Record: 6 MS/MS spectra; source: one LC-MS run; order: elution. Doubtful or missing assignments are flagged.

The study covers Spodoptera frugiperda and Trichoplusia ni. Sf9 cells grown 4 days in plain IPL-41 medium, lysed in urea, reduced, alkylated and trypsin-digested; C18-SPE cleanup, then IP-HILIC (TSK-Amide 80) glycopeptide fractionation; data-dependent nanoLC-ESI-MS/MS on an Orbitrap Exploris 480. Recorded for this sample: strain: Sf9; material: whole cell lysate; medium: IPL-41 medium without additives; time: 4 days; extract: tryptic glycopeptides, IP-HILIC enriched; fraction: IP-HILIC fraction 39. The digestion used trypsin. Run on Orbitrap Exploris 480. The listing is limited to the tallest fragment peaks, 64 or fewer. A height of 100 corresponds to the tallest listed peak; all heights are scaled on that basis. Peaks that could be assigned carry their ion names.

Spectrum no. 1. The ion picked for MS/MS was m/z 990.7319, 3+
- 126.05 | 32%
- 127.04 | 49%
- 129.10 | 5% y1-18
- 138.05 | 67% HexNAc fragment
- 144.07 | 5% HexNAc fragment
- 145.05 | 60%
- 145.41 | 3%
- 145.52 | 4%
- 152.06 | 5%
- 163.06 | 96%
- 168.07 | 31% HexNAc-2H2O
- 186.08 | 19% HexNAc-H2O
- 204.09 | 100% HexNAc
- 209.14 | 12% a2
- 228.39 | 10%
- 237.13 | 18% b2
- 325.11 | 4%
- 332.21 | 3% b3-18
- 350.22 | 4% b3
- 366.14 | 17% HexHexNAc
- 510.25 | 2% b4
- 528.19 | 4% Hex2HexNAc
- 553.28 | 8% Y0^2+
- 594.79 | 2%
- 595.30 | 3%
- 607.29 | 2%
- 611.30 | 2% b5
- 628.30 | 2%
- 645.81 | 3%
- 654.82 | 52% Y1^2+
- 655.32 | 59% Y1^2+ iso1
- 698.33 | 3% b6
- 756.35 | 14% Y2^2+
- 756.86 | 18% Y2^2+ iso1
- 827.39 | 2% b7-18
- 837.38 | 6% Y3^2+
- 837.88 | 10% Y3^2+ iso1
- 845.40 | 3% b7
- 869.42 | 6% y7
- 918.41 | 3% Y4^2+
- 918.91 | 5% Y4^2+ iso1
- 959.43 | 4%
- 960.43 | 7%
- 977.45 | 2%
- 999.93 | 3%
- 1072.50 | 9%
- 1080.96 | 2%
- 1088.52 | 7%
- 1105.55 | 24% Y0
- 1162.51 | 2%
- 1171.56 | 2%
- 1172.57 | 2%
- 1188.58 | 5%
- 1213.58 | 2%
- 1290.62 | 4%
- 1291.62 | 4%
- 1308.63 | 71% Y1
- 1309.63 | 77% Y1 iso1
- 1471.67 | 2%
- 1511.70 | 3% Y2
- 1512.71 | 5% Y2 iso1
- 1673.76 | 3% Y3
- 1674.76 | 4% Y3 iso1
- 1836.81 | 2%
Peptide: HVIC[Carbamidomethyl]TSFN[Glycan:HexNAc2Hex9]K, probability 0.90
Molecular formula: C118H192N16O69S
Backbone bonds with an ion: 6 of 8

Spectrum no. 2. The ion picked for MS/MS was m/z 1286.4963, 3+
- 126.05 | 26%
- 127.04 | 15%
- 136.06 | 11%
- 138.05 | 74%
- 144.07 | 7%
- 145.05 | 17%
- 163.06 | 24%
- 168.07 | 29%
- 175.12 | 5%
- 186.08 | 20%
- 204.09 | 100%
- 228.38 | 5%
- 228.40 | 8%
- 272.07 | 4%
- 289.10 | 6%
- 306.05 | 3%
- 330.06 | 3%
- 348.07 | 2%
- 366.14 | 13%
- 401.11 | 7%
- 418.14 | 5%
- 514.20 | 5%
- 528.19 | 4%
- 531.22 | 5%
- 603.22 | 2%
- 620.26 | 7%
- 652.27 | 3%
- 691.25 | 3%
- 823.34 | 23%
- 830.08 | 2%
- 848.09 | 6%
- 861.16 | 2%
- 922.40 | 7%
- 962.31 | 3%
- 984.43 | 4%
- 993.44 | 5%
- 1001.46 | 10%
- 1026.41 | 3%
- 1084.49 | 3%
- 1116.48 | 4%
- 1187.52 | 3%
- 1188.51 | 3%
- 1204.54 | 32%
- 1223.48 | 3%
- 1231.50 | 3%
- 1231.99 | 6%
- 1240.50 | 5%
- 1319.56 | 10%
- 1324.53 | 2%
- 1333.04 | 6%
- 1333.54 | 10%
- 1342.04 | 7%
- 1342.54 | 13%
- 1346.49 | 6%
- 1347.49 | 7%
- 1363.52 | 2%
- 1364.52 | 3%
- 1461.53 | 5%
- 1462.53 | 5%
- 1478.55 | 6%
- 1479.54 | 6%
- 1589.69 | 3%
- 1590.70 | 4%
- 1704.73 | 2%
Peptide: no confident match

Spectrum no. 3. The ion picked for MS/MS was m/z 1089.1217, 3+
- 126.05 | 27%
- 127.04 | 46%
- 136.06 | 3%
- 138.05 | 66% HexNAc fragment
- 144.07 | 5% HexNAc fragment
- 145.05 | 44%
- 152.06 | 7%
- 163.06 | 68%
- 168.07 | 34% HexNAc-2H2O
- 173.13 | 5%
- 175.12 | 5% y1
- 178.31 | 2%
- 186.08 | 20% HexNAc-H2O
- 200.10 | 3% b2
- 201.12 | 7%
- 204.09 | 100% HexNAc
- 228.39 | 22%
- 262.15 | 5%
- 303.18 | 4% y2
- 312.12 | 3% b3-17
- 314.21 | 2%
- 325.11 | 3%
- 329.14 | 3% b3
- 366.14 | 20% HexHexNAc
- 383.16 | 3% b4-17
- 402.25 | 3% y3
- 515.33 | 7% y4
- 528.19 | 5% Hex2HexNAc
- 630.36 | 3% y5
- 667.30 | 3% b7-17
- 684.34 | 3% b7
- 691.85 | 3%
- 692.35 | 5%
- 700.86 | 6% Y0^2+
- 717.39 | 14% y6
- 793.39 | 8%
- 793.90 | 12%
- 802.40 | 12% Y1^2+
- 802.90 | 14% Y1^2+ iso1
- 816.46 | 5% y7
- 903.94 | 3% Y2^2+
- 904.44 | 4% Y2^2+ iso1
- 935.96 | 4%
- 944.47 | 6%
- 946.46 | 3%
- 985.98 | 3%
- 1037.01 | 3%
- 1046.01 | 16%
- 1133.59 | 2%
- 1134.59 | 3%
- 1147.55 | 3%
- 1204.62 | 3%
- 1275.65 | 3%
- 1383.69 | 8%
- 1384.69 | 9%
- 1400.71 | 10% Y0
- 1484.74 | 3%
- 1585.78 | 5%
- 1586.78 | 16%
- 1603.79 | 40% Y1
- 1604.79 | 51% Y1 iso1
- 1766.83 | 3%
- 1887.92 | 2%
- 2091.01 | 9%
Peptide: QAEAAN[Glycan:HexNAc2Hex9]VSDLVQR, probability 0.90
Molecular formula: C127H213N21O77
Backbone bonds with an ion: 9 of 12

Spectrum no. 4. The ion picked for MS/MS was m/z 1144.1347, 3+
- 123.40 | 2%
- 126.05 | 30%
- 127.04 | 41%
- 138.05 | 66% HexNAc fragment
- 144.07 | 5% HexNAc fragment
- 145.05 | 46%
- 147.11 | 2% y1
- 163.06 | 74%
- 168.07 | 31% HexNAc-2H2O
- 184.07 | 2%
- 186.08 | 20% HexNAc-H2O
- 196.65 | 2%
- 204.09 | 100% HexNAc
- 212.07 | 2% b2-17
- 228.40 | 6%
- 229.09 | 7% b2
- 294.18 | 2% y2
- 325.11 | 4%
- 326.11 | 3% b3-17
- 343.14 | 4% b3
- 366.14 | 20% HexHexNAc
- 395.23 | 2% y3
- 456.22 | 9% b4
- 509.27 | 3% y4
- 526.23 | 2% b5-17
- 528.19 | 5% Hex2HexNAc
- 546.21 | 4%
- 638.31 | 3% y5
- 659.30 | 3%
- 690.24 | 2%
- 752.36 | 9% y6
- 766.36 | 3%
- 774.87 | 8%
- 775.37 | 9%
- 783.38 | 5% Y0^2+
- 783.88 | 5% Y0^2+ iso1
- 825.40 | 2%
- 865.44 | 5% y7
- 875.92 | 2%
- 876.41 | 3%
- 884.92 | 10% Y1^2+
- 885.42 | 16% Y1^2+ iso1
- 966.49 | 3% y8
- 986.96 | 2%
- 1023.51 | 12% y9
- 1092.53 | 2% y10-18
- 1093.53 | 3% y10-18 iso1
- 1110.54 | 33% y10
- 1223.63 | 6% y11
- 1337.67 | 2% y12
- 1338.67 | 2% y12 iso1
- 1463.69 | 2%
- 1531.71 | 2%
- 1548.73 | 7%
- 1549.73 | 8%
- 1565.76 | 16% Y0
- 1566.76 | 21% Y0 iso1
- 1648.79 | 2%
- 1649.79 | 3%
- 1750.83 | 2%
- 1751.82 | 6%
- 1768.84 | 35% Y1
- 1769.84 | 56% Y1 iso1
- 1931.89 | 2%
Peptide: NNN[Glycan:HexNAc2Hex9]ISGTLNENTFK, probability 0.90
Molecular formula: C135H220N22O80
Backbone bonds with an ion: 12 of 13

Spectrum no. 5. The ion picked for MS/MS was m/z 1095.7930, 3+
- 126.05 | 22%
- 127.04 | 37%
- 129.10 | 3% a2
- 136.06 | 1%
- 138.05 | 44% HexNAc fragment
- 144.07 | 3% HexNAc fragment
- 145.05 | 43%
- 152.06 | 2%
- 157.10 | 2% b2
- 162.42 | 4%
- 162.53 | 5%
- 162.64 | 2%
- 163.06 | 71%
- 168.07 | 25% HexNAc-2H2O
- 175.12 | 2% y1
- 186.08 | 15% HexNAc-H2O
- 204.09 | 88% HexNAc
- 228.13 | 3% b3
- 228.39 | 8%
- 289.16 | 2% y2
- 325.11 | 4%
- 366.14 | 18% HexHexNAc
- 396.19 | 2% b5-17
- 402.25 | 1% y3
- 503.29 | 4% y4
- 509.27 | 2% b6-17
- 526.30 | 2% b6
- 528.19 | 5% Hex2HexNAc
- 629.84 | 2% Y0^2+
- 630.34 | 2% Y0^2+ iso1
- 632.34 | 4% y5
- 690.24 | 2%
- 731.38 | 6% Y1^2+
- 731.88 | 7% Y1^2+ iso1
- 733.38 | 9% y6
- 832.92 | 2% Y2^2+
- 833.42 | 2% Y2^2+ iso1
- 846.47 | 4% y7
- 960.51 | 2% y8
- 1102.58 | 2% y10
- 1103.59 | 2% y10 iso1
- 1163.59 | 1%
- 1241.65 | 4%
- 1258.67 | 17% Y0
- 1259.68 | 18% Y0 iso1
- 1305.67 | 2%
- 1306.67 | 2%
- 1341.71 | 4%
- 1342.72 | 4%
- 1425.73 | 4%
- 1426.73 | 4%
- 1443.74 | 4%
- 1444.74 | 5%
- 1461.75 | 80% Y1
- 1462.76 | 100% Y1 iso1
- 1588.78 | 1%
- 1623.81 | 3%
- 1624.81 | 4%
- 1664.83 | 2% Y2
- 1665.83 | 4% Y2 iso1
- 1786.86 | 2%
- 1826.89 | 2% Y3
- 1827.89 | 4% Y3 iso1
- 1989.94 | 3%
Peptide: GVAAN[Glycan:HexNAc2Hex10]LTETLNR, probability 0.90
Molecular formula: C128H217N19O79
Backbone bonds with an ion: 10 of 11

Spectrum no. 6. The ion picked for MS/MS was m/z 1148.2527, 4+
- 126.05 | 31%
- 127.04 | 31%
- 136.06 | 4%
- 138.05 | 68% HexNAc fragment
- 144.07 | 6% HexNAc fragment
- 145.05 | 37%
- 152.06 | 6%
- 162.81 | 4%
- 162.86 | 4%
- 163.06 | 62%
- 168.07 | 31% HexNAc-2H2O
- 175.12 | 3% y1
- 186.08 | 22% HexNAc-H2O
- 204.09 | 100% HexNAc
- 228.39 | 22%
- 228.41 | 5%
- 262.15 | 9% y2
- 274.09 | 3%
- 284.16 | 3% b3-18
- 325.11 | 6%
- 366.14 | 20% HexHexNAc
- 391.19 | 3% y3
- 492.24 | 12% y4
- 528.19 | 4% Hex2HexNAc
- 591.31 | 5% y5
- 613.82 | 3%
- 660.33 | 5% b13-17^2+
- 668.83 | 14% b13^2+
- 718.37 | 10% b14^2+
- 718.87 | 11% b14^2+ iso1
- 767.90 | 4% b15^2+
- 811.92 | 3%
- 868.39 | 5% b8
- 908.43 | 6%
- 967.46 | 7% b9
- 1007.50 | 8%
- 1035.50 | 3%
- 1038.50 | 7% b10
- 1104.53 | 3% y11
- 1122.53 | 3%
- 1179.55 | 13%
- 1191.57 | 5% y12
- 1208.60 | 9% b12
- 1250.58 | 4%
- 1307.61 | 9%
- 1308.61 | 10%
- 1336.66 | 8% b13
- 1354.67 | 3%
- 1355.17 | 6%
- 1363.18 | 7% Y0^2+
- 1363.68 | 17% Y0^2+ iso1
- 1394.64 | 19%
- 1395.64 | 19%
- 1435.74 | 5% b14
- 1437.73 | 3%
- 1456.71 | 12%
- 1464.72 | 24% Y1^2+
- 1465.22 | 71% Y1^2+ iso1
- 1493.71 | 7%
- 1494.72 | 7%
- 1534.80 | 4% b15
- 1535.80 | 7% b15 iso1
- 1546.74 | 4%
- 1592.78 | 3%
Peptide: TSISNNNHVAGLQVVSGAGDVN[Glycan:HexNAc2Hex9]VTESR, probability 0.90
Molecular formula: C181H301N39O98
Backbone bonds with an ion: 13 of 26